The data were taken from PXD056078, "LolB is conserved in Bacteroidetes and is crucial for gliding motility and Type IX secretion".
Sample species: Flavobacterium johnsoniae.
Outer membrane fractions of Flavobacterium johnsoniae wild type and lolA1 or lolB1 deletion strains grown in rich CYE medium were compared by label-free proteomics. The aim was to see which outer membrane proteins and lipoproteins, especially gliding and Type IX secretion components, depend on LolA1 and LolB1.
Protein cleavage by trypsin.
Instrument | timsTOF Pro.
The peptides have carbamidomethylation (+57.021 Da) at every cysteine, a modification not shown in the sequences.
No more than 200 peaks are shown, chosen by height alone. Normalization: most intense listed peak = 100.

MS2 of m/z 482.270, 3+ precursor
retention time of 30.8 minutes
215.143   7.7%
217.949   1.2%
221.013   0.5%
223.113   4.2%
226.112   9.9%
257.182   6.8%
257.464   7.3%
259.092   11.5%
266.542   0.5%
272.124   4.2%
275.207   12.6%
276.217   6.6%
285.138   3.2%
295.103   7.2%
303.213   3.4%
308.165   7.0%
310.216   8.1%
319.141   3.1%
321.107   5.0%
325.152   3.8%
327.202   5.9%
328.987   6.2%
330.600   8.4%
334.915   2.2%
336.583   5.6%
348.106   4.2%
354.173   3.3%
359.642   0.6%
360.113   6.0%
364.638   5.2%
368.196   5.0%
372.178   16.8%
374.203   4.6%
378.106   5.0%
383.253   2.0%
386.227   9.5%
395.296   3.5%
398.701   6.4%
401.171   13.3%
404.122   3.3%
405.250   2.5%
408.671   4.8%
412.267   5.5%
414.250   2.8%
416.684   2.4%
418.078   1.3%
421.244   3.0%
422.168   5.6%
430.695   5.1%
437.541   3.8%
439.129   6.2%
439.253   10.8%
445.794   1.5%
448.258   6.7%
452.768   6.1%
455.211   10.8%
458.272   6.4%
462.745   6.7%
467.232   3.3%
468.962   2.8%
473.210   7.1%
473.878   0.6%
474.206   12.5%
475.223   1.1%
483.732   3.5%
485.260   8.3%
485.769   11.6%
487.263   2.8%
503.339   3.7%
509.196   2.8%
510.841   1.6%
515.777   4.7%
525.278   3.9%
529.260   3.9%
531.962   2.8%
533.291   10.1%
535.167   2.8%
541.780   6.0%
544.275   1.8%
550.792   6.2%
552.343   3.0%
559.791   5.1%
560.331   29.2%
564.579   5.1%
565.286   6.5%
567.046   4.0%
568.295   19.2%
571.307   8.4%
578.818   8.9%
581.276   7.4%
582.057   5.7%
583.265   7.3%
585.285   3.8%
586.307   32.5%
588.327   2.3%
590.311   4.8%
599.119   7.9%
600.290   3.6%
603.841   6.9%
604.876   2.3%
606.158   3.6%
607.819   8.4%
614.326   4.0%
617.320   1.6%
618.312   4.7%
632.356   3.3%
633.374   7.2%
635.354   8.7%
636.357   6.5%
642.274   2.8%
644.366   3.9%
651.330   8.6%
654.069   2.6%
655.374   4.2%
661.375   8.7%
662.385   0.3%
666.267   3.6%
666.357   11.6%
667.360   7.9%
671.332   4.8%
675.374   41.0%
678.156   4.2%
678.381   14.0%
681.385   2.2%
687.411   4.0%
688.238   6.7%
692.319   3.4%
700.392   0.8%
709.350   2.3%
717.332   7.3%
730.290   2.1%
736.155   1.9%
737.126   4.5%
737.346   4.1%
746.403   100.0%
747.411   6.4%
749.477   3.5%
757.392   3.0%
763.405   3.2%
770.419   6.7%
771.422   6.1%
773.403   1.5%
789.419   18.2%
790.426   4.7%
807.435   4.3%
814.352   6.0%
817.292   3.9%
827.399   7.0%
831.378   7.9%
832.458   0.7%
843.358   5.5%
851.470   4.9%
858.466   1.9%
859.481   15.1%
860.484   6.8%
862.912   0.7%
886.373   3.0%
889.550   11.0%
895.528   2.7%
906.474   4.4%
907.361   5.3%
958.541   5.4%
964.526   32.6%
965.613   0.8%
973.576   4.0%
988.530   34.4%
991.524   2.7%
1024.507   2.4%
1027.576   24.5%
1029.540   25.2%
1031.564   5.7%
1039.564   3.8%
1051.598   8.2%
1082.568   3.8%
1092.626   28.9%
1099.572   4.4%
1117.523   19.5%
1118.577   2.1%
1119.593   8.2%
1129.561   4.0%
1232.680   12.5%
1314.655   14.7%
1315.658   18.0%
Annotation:
215.143  b2
272.124  internal N[Deamidated]GV
275.207  y2
310.216  b3-H2O
372.178  internal LEE
421.244  y8-H2O++
439.253  b4-H2O
485.260  internal LEEI
485.769  y9-H2O++
560.331  y5
568.295  b5-H2O
586.307  b5
666.357  y12++
675.374  y6
681.385  b6-H2O
746.403  y7
747.411  y7 iso1
770.419  b7
771.422  b7 iso1
859.481  y8
860.484  y8 iso1
988.530  y9
1024.507  b10-NH3
1099.572  y10-H2O
1314.655  y12-NH3
1315.658  y12-NH3 iso1
Proposed peptide: LTLEEIAN[Deamidated]GVEKK
Probability correct: 99%
Intensity explained: 33%
Organism: Flavobacterium johnsoniae